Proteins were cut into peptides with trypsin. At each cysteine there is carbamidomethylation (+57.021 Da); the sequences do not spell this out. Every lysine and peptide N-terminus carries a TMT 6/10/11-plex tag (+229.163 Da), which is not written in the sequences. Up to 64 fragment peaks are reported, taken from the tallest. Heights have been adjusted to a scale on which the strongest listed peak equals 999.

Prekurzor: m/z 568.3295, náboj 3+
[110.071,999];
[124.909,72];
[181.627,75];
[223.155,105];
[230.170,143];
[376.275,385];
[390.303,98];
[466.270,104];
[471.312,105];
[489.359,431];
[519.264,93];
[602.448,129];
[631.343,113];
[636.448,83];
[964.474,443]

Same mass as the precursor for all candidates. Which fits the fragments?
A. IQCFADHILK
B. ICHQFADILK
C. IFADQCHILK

A, IQCFADHILK.

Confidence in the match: 99%
Peak labels: 110.071 -> immonium H, 230.170 -> intact tag, 376.275 -> y1, 471.312 -> b2, 489.359 -> y2, 602.448 -> y3, 631.343 -> b3, 964.474 -> b6